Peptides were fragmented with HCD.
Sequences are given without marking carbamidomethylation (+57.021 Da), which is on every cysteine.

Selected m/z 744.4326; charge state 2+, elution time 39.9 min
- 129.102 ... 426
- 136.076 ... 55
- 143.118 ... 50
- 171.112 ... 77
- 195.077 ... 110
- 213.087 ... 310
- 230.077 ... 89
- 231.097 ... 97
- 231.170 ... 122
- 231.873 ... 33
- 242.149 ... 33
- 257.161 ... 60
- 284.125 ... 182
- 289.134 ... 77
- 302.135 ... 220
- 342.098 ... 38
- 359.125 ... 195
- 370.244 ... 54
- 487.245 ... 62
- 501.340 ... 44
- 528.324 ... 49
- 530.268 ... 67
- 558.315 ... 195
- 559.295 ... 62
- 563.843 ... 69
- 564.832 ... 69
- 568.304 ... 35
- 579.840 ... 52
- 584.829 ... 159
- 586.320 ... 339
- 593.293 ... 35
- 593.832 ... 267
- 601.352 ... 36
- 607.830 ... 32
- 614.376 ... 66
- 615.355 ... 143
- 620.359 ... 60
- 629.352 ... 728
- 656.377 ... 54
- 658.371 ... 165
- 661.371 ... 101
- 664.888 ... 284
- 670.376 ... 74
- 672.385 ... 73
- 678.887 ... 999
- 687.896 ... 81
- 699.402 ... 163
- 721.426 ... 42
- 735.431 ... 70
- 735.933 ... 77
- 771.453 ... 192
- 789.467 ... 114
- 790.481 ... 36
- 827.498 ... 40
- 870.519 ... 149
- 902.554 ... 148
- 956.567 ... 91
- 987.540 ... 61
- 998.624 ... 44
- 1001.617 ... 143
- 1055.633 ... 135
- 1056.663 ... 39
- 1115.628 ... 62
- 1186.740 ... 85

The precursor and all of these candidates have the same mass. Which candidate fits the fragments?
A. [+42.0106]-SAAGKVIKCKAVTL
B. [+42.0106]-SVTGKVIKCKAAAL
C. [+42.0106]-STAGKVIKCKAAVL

Candidate C: [+42.0106]-STAGKVIKCKAAVL. Matched ions (b and y): 1 for A, 1 for B and 17 for C.

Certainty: firm, 99%
Ions assigned:
m/z 143.118: internal AV-CO
m/z 171.112: internal AV
m/z 213.087: b2-H2O
m/z 231.097: b2
m/z 231.170: y2
m/z 242.149: internal AAV
m/z 257.161: internal AGK
m/z 284.125: b3-H2O
m/z 289.134: internal KC
m/z 302.135: b3
m/z 370.244: internal KAAV
m/z 501.340: y5
m/z 558.315: b10++
m/z 568.304: b6-H2O
m/z 584.829: b11-H2O++
m/z 586.320: b6
m/z 593.832: b11++
m/z 629.352: b12++
m/z 661.371: y6
m/z 670.376: b13-NH3++
m/z 678.887: b13++
m/z 699.402: b7
m/z 735.431: precursor-H2O++
m/z 735.933: precursor-H2O++ iso1
m/z 789.467: y7
m/z 827.498: b8
m/z 902.554: y8
m/z 1001.617: y9
m/z 1115.628: b10
m/z 1186.740: y11